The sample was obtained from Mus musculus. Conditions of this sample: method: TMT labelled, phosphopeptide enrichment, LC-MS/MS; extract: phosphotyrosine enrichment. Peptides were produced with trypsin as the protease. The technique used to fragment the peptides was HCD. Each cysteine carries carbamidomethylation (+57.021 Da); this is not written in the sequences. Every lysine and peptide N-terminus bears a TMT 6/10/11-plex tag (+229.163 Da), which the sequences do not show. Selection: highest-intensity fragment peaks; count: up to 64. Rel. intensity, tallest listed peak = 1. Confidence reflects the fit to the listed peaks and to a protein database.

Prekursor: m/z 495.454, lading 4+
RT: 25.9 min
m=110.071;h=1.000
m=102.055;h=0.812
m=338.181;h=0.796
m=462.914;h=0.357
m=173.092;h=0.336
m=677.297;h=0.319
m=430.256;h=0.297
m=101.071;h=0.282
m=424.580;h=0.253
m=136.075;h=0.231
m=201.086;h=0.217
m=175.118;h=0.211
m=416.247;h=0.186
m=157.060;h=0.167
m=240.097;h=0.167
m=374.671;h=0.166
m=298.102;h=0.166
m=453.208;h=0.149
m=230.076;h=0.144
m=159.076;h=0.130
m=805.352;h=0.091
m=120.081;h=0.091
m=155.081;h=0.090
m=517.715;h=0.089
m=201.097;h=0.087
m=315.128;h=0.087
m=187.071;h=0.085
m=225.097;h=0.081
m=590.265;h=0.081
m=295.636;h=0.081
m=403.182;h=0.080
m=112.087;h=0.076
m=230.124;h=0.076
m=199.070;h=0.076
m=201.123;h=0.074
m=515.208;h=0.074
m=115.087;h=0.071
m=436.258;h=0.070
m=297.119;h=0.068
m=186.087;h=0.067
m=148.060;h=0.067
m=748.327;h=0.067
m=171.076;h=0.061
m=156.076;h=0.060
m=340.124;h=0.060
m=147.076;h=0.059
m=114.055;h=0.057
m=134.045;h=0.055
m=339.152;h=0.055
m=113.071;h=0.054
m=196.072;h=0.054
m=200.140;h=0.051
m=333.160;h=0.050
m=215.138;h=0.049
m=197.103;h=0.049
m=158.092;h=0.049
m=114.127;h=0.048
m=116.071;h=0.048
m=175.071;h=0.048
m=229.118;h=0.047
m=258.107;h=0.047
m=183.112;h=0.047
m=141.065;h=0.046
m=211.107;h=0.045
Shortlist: unidentified